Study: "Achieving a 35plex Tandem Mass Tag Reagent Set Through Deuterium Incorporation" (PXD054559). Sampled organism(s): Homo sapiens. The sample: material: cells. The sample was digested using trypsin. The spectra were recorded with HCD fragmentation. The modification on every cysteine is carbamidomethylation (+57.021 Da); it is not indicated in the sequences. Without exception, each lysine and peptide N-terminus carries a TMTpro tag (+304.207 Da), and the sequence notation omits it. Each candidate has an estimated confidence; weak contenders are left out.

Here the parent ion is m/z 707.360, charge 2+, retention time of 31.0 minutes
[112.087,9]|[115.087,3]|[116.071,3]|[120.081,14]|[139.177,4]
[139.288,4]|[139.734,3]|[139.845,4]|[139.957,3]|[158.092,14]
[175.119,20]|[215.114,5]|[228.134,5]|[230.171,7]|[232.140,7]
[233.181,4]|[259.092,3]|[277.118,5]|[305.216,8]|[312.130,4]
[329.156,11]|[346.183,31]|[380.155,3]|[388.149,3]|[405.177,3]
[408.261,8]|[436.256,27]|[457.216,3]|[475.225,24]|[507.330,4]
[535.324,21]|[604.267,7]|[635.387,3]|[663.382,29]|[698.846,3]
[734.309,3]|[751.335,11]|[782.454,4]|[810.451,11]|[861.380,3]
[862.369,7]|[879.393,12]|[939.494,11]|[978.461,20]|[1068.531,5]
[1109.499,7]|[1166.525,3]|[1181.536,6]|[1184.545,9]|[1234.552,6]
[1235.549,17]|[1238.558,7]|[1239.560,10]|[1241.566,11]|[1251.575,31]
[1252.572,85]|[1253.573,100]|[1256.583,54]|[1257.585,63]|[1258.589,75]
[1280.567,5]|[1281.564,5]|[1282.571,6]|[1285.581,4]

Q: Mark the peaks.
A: 175.119 is y1 +R, 232.140 is y2 +G, 346.183 is y3 +N, 475.225 is y4 +E, 604.267 is y5 +E, 751.335 is y6 +F, 879.393 is y7 +Q, 978.461 is y8 +V, 436.256 is b1 +M, 535.324 is b2 +V, 663.382 is b3 +Q, 810.451 is b4 +F, 939.494 is b5 +E, 1068.531 is b6 +E, 158.092 is y1-17, 215.114 is y2-17, 329.156 is y3-17, 457.216 is y4-18, 734.309 is y6-17, 861.380 is y7-18, 862.369 is y7-17, 408.261 is a1, 507.330 is a2, 635.387 is a3, 782.454 is a4, 698.846 is prec-17(2+), 405.177 is int. QFE, 112.087 is imm(R-17), 120.081 is imm(F), 305.216 is intact tag

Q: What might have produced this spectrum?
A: MVQFEENGR (99%)